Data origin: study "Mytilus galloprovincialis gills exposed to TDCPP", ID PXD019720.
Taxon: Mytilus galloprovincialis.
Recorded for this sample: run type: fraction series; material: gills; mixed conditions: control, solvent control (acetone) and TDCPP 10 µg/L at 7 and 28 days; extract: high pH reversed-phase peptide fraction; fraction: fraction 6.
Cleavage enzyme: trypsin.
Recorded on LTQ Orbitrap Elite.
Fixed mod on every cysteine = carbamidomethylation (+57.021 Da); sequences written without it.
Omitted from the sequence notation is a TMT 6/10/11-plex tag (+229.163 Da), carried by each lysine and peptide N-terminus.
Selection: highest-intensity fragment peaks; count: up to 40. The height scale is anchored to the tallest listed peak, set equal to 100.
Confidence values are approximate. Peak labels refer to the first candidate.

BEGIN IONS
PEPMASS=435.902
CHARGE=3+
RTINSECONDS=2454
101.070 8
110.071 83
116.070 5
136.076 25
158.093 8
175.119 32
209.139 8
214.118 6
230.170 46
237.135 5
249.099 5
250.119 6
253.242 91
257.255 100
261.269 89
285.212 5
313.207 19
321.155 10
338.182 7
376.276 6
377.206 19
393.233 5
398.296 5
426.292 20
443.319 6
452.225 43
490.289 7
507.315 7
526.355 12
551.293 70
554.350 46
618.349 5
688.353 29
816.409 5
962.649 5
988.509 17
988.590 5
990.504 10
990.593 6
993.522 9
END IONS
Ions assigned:
* 175.119 = y1
* 338.182 = y2
* 452.225 = y3
* 551.293 = y4
* 688.353 = y5
* 816.409 = y6
* 377.206 = b1
* 490.289 = b2
* 618.349 = b3
* 158.093 = y1-NH3
* 321.155 = y2-NH3
* 426.292 = b2-CH4SO
* 554.350 = b3-CH4SO
* 101.070 = imm(Q)
* 110.071 = imm(H)
* 136.076 = imm(Y)
* 230.170 = tag ion
Candidates, best first:
1. M[+15.9949]LQHVNYR, very strong
Molecular formula: C54[13C]4H93N16[15N]O15S | Monoisotopic mass: 1304.6862 Da | Bonds covered: 7 of 7 | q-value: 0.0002 | Protein: Sm protein B (MGAL_10B064385, A0A8B6BQ12) | Location: 11-18 | Order taken from the database: none